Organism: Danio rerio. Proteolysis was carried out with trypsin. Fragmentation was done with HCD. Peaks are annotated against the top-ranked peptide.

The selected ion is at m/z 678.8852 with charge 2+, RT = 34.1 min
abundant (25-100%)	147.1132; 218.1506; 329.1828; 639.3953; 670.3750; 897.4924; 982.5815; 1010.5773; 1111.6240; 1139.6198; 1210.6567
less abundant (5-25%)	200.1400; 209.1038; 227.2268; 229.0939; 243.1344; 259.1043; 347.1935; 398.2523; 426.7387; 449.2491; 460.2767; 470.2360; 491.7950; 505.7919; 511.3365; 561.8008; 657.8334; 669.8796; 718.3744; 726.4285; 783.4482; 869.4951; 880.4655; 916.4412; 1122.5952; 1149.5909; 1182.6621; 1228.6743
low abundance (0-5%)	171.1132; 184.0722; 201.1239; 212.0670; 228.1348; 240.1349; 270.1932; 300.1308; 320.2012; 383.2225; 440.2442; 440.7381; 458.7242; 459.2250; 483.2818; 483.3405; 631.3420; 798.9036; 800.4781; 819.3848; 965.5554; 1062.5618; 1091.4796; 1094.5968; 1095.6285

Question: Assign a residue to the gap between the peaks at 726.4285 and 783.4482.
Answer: Gap 57.0197: glycine (G), residue mass 57.0215.

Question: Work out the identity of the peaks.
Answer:
* 147.1132 = y1
* 218.1506 = y2
* 347.1935 = y3
* 460.2767 = y4
* 631.3420 = y6
* 718.3744 = y7
* 270.1932 = b2
* 398.2523 = b3
* 511.3365 = b4
* 639.3953 = b5
* 726.4285 = b6
* 783.4482 = b7
* 897.4924 = b8
* 449.2491 = b8++
* 1010.5773 = b9
* 505.7919 = b9++
* 1139.6198 = b10
* 1210.6567 = b11
* 200.1400 = y2-H2O
* 201.1239 = y2-NH3
* 329.1828 = y3-H2O
* 383.2225 = b7-H2O++
* 880.4655 = b8-NH3
* 440.2442 = b8-H2O++
* 440.7381 = b8-NH3++
* 1122.5952 = b10-NH3
* 561.8008 = b10-NH3++
* 483.3405 = a4
* 869.4951 = a8
* 982.5815 = a9
* 1111.6240 = a10
* 1182.6621 = a11
* 669.8796 = p-H2O++
* 670.3750 = p-NH3++
* 228.1348 = int. NI
* 243.1344 = int. IE
* 259.1043 = int. SGN

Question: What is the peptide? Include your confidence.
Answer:
#1 RLQLQSGNIEAK: near certain

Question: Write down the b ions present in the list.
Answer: b2, b3, b4, b5, b6, b7, b8, b9, b10 and b11.

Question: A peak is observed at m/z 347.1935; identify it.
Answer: At m/z 347.1935: y3, corresponding to the last 3 residues (EAK), charge 1+.

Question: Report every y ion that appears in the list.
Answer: y1, y2, y3, y4, y6 and y7.

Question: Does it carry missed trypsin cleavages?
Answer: The count is 1, after R1.